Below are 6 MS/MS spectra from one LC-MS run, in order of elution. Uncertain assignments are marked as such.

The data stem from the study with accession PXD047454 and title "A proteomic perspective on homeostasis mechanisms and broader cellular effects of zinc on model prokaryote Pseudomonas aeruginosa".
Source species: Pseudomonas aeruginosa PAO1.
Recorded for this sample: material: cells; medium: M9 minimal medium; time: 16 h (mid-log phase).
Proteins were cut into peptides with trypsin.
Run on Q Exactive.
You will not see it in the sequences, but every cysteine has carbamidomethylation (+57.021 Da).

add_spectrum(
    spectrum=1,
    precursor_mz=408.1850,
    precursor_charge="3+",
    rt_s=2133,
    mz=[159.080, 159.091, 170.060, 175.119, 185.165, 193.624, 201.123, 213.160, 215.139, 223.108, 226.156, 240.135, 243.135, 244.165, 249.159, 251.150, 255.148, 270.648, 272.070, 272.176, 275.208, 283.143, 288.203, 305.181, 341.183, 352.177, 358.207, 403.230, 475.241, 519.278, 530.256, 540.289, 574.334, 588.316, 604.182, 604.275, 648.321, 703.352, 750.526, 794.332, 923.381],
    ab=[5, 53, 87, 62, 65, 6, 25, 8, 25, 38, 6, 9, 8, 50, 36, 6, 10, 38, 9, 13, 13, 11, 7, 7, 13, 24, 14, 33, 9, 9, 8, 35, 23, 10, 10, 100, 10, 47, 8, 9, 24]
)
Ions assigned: 275.208 (y2 +KK) | 519.278 (y4 +DE) | 794.332 (y6 +CD) | 923.381 (y7 +E) | 193.624 (y3-18^2) | 272.176 (a2) | 159.091 (W immonium)
Leading candidate: WIECDDEKK
Confidence: 85%
Alternative assignments: something else (confidence 15%)
Molecular formula: C52H79N13O19S
Protein's organism: Pseudomonas aeruginosa

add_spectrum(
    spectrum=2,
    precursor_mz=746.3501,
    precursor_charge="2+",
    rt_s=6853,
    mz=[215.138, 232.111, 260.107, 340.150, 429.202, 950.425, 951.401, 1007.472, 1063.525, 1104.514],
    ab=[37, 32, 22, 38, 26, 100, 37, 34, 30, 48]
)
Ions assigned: 950.425 (y10) | 1063.525 (y11 +L) | 429.202 (b4) | 340.150 (b3-18) | 215.138 (a2) | 260.107 (internal GAM)
Leading candidate: EIDALGGAMAEATDK
Confidence: 60%
Alternative assignments: something else (confidence 40%)

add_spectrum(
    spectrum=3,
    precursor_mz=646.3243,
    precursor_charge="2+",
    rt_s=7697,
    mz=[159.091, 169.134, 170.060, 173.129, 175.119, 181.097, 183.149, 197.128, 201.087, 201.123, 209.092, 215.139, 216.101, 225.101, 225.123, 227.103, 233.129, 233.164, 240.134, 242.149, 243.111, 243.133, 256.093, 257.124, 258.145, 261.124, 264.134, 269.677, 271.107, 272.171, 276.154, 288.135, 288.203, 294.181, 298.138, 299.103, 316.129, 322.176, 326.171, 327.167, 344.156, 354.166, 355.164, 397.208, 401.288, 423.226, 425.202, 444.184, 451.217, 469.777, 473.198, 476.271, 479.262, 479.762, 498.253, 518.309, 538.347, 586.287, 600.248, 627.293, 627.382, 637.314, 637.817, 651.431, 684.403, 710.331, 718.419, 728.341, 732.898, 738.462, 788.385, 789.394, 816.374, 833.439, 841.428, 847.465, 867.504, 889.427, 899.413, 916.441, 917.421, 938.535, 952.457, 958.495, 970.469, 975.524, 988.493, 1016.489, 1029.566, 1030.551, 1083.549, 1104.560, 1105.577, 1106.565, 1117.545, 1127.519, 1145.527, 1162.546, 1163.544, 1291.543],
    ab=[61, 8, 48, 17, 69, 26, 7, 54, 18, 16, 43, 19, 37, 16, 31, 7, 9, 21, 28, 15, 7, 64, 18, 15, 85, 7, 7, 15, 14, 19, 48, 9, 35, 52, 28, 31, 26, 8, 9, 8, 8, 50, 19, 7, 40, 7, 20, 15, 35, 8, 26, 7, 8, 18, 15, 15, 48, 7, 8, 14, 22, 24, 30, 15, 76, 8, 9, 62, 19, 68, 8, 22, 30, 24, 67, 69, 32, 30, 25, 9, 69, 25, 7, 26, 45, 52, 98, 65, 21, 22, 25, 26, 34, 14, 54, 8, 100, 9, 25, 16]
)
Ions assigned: none
Leading candidate: unidentified
A peptide near this m/z would explain some peaks: WEQYGPELLR, 2+, precursor 645.83. Ions: 175.119 (y1) | 288.203 (y2) | 316.129 (b2) | 401.288 (y3) | 444.184 (b3) | 627.382 (y5) | 684.403 (y6) | 847.465 (y7) | 975.524 (y8)

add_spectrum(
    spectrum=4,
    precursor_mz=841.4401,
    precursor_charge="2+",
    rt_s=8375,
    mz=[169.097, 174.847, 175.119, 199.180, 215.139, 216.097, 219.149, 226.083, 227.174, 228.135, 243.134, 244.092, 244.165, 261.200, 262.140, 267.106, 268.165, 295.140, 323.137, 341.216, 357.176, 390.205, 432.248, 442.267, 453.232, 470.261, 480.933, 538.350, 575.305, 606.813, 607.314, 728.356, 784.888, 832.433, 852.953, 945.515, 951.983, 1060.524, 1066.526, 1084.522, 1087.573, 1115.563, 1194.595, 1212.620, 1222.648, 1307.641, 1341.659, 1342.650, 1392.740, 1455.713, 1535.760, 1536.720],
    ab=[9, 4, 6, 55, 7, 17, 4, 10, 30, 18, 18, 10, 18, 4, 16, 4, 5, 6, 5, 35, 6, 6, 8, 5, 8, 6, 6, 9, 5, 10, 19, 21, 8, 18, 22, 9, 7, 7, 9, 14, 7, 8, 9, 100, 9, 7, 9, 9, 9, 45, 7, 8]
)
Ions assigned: none
Leading candidate: unassigned

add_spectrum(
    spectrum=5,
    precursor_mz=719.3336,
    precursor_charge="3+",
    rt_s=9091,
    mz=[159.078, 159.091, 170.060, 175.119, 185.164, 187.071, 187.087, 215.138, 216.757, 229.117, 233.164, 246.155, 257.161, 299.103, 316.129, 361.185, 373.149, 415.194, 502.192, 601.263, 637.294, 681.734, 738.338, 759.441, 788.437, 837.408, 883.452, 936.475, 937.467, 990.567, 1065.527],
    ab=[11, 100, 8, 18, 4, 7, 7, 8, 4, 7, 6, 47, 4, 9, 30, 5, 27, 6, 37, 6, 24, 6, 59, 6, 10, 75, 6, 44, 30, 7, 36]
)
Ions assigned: none
Leading candidate: unassigned
A peptide near this m/z would explain some peaks: DAWEVVTFEDAR, 2+, precursor 719.33. Ions: 175.119 (y1) | 187.071 (b2) | 246.155 (y2) | 361.185 (y3) | 373.149 (b3) | 502.192 (b4) | 601.263 (b5) | 637.294 (y5) | 738.338 (y6) | 837.408 (y7) | 936.475 (y8) | 1065.527 (y9)

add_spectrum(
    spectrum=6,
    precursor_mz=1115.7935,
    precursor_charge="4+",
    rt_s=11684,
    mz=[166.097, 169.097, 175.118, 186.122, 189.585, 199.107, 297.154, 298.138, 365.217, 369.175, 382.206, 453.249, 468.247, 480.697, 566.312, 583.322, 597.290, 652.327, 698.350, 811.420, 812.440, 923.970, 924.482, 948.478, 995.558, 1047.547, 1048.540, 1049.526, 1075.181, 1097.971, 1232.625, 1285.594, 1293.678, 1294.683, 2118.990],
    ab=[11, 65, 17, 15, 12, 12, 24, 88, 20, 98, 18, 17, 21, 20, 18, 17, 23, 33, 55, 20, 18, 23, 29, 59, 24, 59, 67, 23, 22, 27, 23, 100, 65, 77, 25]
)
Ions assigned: none
Leading candidate: unidentified